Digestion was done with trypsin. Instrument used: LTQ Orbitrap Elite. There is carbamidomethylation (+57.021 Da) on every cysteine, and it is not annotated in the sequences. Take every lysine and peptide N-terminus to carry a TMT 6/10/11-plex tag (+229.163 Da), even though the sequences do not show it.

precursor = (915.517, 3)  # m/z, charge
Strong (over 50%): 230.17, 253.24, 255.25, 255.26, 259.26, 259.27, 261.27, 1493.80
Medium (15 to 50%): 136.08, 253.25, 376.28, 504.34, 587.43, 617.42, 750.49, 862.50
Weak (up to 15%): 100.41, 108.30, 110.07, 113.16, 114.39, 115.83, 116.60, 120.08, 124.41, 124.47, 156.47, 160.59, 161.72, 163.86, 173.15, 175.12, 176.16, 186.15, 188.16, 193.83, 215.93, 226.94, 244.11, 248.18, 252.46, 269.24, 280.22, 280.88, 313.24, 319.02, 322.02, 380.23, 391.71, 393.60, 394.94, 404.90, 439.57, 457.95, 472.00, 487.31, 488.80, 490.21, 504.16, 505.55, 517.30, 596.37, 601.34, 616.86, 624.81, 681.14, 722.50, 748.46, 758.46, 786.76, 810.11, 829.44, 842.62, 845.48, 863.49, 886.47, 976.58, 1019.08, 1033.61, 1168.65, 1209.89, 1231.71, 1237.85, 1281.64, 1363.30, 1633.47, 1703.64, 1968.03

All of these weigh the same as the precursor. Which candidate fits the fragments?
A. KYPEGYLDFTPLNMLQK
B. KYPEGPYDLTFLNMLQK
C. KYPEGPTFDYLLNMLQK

C fits best. b and y ions with a match: 11 for A, 11 for B and 13 for C.

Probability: 0.99
Identified fragments:
mz,ion
1493.80,b9
230.17,cleaved tag
504.34,y2
376.28,y1
617.42,y3
750.49,b2
587.43,b1
136.08,imm. Y
862.50,y5
748.46,y4
722.50,a2
1033.61,b5
1231.71,b7
120.08,imm. F
976.58,b4
488.80,b4^2
845.48,y5-NH3
517.30,b5^2
487.31,y2-NH3